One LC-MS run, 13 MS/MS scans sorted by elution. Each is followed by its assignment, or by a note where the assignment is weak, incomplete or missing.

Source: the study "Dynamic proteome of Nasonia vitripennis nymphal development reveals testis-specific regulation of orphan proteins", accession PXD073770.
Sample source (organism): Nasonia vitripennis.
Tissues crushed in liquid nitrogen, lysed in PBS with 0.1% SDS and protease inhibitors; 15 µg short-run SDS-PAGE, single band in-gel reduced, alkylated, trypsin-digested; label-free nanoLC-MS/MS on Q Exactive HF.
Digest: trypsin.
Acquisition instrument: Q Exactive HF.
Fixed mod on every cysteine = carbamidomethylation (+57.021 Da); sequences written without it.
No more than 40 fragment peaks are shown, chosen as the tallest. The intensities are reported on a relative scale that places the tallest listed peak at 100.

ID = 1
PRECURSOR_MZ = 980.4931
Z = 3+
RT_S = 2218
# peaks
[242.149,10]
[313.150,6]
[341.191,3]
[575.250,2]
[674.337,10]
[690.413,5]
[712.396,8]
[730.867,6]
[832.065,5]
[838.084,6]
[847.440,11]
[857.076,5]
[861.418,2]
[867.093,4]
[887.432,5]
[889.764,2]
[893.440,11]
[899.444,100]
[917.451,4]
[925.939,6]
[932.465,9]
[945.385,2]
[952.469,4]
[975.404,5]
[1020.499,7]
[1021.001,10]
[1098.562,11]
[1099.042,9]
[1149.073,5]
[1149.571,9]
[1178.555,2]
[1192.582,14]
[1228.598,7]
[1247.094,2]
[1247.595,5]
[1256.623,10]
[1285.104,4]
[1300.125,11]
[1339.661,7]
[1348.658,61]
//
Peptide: AAVPSGASTGVHEALELRDNDKSQYHGK picked at isotope +2, probability 90%
Share of listed intensity explained: 76%; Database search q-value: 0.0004; Order not fixed by the main ion series: G6-A7, G10-V11, H12-E13, A14-E16, R18-D21, K22-Y25, H26-K28
Explained peaks: 242.149: b3, 313.150: internal PSGA, 341.191: y3, 674.337: y11++, 730.867: y12++, 847.440: y7, 887.432: y15++, 899.444: y25+++, 932.465: y26+++, 1020.499: y17++, 1021.001: y17++ 13C, 1098.562: y19++, 1149.073: y20++, 1149.571: y20++ 13C, 1192.582: y21++, 1247.595: y23-H2O++, 1256.623: y23++, 1300.125: y24++, 1339.661: y25-H2O++, 1348.658: y25++

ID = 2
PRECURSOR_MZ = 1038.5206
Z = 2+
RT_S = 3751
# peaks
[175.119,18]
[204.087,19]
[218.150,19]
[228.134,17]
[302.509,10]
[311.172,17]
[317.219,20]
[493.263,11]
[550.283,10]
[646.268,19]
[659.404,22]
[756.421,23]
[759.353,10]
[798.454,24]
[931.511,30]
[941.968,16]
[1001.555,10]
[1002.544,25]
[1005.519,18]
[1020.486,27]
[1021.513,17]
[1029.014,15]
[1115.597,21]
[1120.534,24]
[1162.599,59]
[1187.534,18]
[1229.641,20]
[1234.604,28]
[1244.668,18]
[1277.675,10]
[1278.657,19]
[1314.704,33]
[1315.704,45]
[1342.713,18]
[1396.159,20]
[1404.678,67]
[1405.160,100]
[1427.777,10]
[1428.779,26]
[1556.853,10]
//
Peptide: M[Oxidation]PCLQIAQ[Deamidated]NAGVDGSVVVAK picked at isotope +2, probability 65%; M[Oxidation]PCLQIAQN[Deamidated]AGVDGSVVVAK picked at isotope +2, probability 10%; anything else, probability 25%
Explained peaks, taking the likeliest candidate: 218.150: y2, 228.134: internal AGV, 317.219: y3, 646.268: b5, 659.404: y7, 756.421: y8-H2O, 759.353: b6, 1001.555: y11, 1005.519: precursor-CH4SO++, 1029.014: precursor-NH3++, 1115.597: y12, 1244.668: y13, 1315.704: y14, 1428.779: y15, 1556.853: y16

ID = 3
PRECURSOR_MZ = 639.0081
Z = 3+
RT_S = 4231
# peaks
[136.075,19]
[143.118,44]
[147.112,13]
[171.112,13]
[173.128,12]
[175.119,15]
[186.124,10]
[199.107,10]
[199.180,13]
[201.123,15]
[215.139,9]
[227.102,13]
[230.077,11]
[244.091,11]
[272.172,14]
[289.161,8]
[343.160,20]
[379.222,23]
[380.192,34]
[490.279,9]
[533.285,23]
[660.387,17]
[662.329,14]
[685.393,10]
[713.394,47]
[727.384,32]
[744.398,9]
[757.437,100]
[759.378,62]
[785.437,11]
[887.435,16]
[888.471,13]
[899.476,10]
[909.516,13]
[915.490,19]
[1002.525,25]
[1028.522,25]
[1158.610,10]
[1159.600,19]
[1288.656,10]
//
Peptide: AVNDLLEGVSPEWEVKK picked at isotope +2, probability 85%; anything else, probability 15%
Share of listed intensity explained: 15%; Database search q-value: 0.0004; Protein: Protein lingerer (100118888, A0A7M7TD13); Residues: 94-110; Order not fixed by the main ion series: A1-V2, N3-E7, G8-V9, P11-K16
Explained peaks: 143.118: a2, 147.112: y1, 171.112: b2, 915.490: y7, 1002.525: y8, 1158.610: y10

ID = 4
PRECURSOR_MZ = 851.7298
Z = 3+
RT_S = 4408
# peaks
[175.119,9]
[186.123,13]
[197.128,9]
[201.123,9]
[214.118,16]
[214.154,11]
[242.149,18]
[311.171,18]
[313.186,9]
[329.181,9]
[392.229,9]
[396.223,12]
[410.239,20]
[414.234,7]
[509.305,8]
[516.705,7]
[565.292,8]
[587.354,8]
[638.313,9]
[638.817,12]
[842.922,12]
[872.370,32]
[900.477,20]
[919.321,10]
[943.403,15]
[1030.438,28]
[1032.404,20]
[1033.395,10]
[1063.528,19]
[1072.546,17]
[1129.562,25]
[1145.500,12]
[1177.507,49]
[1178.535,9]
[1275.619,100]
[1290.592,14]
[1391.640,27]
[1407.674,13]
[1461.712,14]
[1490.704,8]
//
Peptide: DM[Oxidation]HGDSPYLIMFGPDICGPGTKK picked at isotope +1, probability 85%; anything else, probability 15%
Share of listed intensity explained: 19%; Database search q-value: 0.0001; Order not fixed by the main ion series: D1-Y8, P14-C17, G18-K23
Explained peaks: 516.705: b9++, 565.292: y11++, 587.354: y6, 638.817: y12++, 919.321: b8, 1032.404: b9, 1072.546: y10, 1129.562: y11, 1145.500: b10, 1407.674: y13

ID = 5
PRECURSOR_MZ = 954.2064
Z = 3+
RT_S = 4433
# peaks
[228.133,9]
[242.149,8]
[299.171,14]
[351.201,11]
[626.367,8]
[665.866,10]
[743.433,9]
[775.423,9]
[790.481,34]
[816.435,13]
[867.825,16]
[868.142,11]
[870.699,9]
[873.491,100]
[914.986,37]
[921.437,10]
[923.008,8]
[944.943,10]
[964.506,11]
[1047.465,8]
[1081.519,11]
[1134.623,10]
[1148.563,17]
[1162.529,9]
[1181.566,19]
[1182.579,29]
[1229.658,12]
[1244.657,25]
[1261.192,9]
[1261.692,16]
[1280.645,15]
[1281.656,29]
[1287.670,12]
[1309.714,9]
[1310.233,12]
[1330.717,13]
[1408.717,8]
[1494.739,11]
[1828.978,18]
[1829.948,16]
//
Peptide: AGIPPGVINIVPGSGSITGNAIVNHHLVR picked at isotope +1, probability 60%; anything else, probability 40%
Explained peaks: 242.149: b3, 665.866: y12++, 775.423: y6, 914.986: y18++, 964.506: y19++, 1134.623: y22++, 1229.658: y11, 1261.192: y25++, 1261.692: y25++ 13C, 1309.714: y26++, 1330.717: y12, 1828.978: y18

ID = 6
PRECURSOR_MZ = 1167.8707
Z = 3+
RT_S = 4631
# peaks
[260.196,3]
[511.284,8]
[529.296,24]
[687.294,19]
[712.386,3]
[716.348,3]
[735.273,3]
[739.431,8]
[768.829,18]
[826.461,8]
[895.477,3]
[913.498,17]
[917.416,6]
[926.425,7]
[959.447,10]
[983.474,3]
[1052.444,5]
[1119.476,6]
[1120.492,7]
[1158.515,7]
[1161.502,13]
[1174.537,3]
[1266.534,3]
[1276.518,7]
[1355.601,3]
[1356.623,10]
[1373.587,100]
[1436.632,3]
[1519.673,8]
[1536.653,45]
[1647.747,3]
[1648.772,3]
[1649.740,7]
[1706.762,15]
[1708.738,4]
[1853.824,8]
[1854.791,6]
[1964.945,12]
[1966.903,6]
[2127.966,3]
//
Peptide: KADLTPLSSPGCEYQFGIYPDSDSCSTTYIK picked at isotope +1, probability 99%
Share of listed intensity explained: 84%; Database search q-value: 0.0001; Protein: Chitin-binding type-2 domain-containing protein (A0A7M6UP44); Residues: 94-124; Order not fixed by the main ion series: K1-T5, P6-L7, P10-E13, Y14-Q15, S22-D23, S24-C25, S26-Y29, I30-K31
Explained peaks: 260.196: y2, 511.284: b5-H2O, 529.296: b5, 687.294: y12++, 712.386: y6, 735.273: internal PGCEYQ, 739.431: b7, 768.829: y13++, 826.461: b8, 895.477: b9-H2O, 913.498: b9, 917.416: b17-H2O++, 926.425: b17++, 959.447: y8, 1161.502: y10, 1276.518: y11, 1356.623: b13, 1373.587: y12, 1536.653: y13, 1647.747: b15, 1649.740: y14, 1706.762: y15, 1853.824: y16, 1964.945: b18, 2127.966: b19

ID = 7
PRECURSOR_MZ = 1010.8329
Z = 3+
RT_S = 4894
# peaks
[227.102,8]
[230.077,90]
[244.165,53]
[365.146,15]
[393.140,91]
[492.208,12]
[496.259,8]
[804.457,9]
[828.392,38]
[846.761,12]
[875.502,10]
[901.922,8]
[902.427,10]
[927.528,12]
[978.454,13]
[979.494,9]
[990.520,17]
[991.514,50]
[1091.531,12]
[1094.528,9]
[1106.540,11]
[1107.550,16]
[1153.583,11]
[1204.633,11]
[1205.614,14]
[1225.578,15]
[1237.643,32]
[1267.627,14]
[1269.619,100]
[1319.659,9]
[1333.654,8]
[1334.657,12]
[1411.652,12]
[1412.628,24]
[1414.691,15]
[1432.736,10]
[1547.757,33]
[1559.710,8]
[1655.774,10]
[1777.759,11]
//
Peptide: DNYVPEVSALEHDIIEVDPETKEM[Oxidation]LK picked at isotope +1, probability 90%
Share of listed intensity explained: 38%; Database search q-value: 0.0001; Protein: Small ribosomal subunit protein eS17 (100115357, A0A7M7GAB1); Residues: 82-107; Order not fixed by the main ion series: D1-N2, P5-I15, P19-K26
Explained peaks: 227.102: internal PE, 230.077: b2, 365.146: a3, 393.140: b3, 492.208: b4, 496.259: y8++, 991.514: y8, 1106.540: y9, 1107.550: y9 13C, 1205.614: y10, 1334.657: y11

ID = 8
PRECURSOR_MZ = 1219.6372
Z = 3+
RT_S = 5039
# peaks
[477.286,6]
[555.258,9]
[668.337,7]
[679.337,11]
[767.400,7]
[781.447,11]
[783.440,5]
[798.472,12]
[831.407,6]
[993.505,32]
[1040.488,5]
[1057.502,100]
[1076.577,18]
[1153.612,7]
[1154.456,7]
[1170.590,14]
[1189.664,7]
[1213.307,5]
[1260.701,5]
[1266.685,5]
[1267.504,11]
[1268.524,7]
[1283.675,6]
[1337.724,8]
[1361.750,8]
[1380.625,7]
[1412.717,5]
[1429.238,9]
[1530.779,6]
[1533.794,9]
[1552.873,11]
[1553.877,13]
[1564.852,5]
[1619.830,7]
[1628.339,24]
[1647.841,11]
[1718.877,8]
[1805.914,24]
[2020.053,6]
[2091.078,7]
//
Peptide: ALSKPVTTPEEIAQVATISANGDTAIGNLISDAMKK picked at isotope +2, probability 90%
Share of listed intensity explained: 47%; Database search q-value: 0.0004; Protein: Heat shock protein 60 (100114031, A0A7M7G1E7); Residues: 154-189; Order not fixed by the main ion series: A1-K4, P5-T8, P9-E11, Q14-V15, T17-I18, G22-D23, G27-I30, S31-D32, A33-K36
Explained peaks: 477.286: y4, 679.337: y6, 767.400: y15++, 781.447: b8-NH3, 798.472: b8, 1076.577: y10, 1153.612: b11, 1189.664: y11, 1213.307: precursor-NH3+++, 1260.701: y12, 1266.685: b12, 1337.724: b13, 1361.750: y13, 1429.238: y28++, 1533.794: y15, 1564.852: b15, 1619.830: y32-NH3++, 1628.339: y32++, 1647.841: y16, 1718.877: y17, 1805.914: y18, 2020.053: y20, 2091.078: y21

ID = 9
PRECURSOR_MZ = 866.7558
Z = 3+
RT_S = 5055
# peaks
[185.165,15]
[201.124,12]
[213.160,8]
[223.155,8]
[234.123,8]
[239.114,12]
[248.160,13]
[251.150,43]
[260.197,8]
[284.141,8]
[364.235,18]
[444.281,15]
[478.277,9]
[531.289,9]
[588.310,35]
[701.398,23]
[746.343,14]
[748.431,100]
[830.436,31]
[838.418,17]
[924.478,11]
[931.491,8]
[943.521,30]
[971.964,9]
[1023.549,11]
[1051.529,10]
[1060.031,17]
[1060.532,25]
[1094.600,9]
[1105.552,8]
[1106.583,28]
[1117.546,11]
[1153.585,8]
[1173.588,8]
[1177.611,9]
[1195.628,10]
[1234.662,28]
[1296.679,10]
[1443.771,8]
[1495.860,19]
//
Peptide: VLDEEMKEAFNNAYLELGGLGER picked at isotope +1, probability 85%; anything else, probability 15%
Share of listed intensity explained: 30%; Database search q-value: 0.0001; Order not fixed by the main ion series: V1-L2, D3-N12, G19-R23
Explained peaks: 185.165: a2, 213.160: b2, 531.289: y5, 588.310: y6, 701.398: y7, 746.343: b13++, 830.436: y8, 943.521: y9, 1106.583: y10, 1177.611: y11

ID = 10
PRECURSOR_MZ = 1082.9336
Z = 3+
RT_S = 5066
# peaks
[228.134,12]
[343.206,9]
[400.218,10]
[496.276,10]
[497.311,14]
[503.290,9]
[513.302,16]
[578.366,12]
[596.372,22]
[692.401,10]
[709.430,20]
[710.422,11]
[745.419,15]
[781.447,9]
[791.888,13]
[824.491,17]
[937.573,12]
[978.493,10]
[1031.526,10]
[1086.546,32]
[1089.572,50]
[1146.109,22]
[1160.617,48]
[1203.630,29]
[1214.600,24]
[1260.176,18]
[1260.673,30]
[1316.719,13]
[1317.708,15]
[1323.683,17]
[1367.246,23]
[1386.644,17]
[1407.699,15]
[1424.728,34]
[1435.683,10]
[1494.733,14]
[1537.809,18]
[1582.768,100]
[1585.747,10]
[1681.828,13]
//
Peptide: SVVNLTLIDLPGITKVPVGDQPEDIESQIR picked at isotope +1, probability 90%
Share of listed intensity explained: 65%; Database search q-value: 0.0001; Order not fixed by the main ion series: S1-N4, P11-K15, P17-V18, G19-D20, P22-D24, I25-E26, S27-R30
Explained peaks: 228.134: internal NL, 400.218: b4, 496.276: b5-NH3, 497.311: internal PGITK, 503.290: y4, 513.302: b5, 596.372: internal PGITKV, 709.430: b7-H2O, 745.419: y6, 791.888: y14++, 1086.546: y9, 1089.572: y20++, 1146.109: y21++, 1203.630: y22++, 1214.600: y10, 1260.176: y23++, 1260.673: y23++ 13C, 1316.719: y24++, 1367.246: y25++, 1386.644: y12, 1582.768: y14, 1681.828: y15

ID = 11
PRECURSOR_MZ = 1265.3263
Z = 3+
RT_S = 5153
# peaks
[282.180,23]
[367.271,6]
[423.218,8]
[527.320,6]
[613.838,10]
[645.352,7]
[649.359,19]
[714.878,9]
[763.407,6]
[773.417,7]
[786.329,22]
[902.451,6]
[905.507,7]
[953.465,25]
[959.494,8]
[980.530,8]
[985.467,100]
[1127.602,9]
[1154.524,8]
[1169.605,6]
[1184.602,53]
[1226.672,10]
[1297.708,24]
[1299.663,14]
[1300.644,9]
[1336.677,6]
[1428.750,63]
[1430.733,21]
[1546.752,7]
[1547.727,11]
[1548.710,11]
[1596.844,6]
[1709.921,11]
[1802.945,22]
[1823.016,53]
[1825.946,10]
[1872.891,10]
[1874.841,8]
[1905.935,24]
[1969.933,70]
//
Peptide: KLIGDPNLEFVAMPALLPPEVTM[Oxidation]DPQWQQQIEK picked at isotope +2, probability 98%
Share of listed intensity explained: 77%; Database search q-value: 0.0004; Protein: GTP-binding nuclear protein (100114116, A0A7M7T8U8); Residues: 166-198; Order not fixed by the main ion series: K1-D5, P6-E9, P19-V21, T22-D24, P25-Q26, Q29-K33
Explained peaks: 282.180: internal PAL, 527.320: b5, 613.838: b11++, 645.352: y5, 649.359: b12++, 714.878: b13++, 763.407: b14++, 773.417: y6, 953.465: y16-CH4SO++, 959.494: y7, 980.530: b9, 985.467: y16++, 1127.602: b10, 1184.602: y9, 1226.672: b11, 1297.708: b12, 1428.750: b13, 1547.727: y12, 1596.844: b15, 1709.921: b16, 1823.016: b17, 1872.891: y15, 1905.935: y16-CH4SO, 1969.933: y16

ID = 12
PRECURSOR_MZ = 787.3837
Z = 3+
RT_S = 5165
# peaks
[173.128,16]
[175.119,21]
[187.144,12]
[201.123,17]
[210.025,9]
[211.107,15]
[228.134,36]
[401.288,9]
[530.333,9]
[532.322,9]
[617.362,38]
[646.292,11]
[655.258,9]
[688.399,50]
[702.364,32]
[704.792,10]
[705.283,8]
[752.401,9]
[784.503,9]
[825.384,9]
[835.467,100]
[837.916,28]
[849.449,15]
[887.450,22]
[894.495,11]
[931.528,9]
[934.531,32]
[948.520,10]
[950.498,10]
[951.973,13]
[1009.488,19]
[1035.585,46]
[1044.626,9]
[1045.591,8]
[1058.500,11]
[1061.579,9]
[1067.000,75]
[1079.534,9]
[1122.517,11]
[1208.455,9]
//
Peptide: VQDDEVGDGTTSVTVFASELLR, carrying a sodium ion in place of a proton (+21.982 Da) at an undetermined site, probability 90%
Protein: T-complex protein 1 subunit beta (A0A7M7LNN9); Residues: 89-110
Explained peaks: 173.128: internal VT-CO, 175.119: y1, 201.123: internal VT, 211.107: b2-NH3, 228.134: b2, 401.288: y3, 530.333: y4, 617.362: y5, 688.399: y6, 835.467: y7, 837.916: y16++, 887.450: y17++, 934.531: y8, 951.973: y18++, 1009.488: y19++, 1035.585: y9, 1067.000: y20++, 1122.517: y21-NH3++

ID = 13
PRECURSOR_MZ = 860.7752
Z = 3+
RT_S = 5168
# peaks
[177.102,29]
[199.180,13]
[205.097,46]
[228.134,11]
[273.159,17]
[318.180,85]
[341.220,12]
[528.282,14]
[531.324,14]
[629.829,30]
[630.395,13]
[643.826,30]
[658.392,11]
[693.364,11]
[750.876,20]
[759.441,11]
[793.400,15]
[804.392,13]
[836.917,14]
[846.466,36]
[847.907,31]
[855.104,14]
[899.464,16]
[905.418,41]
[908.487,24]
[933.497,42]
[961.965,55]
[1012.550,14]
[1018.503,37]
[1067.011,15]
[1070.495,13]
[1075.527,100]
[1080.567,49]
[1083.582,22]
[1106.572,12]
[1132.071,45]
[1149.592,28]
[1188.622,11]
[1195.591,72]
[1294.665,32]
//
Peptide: GFLINLIDSPGHVDFSSEVTAALR, carrying a sodium ion in place of a proton (+21.982 Da) at an undetermined site, probability 90%
Protein: Tr-type G domain-containing protein (A0A7M7G7I0); Residues: 101-124
Explained peaks: 177.102: a2, 205.097: b2, 228.134: internal IN, 318.180: b3, 341.220: internal LIN, 528.282: b5-NH3, 531.324: y5, 630.395: y6, 643.826: b12++, 658.392: b6, 693.364: b13++, 750.876: b14++, 759.441: y7, 793.400: y15++, 836.917: y16++, 846.466: y8, 855.104: precursor-NH3+++, 905.418: y17++, 908.487: b8, 933.497: y9, 961.965: y18++, 1018.503: y19++, 1067.011: b20-H2O++, 1075.527: y20++, 1080.567: y10, 1132.071: y21++, 1149.592: b11, 1188.622: y22++, 1195.591: y11, 1294.665: y12